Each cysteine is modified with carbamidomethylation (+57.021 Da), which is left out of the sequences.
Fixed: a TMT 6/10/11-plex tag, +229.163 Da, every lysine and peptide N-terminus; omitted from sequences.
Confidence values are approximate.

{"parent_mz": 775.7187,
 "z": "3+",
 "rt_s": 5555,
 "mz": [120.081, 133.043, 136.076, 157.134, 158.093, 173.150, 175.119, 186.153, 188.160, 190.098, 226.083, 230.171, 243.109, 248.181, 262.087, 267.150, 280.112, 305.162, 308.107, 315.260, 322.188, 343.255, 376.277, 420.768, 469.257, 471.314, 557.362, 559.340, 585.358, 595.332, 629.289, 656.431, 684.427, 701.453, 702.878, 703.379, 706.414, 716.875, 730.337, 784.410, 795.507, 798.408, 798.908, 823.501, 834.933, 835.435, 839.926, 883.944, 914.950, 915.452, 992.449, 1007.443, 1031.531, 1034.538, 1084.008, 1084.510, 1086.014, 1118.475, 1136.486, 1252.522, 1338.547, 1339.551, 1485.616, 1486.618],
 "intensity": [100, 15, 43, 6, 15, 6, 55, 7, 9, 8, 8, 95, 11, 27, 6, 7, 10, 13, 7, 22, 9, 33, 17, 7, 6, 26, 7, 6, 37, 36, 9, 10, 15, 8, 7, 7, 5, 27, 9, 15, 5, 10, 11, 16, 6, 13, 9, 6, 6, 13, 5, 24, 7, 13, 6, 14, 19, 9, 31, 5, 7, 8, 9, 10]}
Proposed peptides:
1. IQNVRFSDEGGYTCFFR (99%)
Modified residues: only the fixed ones | Monoisotopic mass: 2324.1211 Da | Matched intensity: 75% | Backbone bonds with an ion: 14 of 16 | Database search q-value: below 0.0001 | Source protein: Myelin-oligodendrocyte glycoprotein (Mog, Q61885) | Organism: Mus musculus | Precursor neutral mass: 2324.134 Da | Stretches of unproven order: S7-D8
What each peak is: 120.081 -> imm. F, 230.171 -> tag ion, 175.119 -> y1, 136.076 -> imm. Y, 585.358 -> b3, 595.332 -> b8(2+), 343.255 -> b1, 1136.486 -> y9, 716.875 -> b11(2+), 471.314 -> b2, 1007.443 -> y8, 315.260 -> a1, 823.501 -> b5-NH3, 158.093 -> y1-NH3, 133.043 -> imm. C(cam), 684.427 -> b4, 305.162 -> y2-NH3, 798.908 -> b12(2+) M+1, 243.109 -> QN internal, 656.431 -> a4, 798.408 -> b12(2+), 1486.618 -> y12 M+1, 280.112 -> CF-CO internal, 730.337 -> y5, 629.289 -> y4, 1485.616 -> y12, 1118.475 -> y9-H2O, 839.926 -> b13-H2O(2+), 322.188 -> y2, 1339.551 -> y11 M+1, 557.362 -> a3, 308.107 -> CF internal, 1338.547 -> y11, 420.768 -> b5(2+), 469.257 -> y3, 262.087 -> TC internal

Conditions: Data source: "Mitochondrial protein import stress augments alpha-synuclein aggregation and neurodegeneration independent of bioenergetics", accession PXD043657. organism=Mus musculus. Recorded for this sample: material: spinal cord, Triton X-100 insoluble fraction; extract: 0.5% Triton X-100 insoluble fraction. The enzyme used for digestion was trypsin. Data acquired on Orbitrap Fusion Lumos.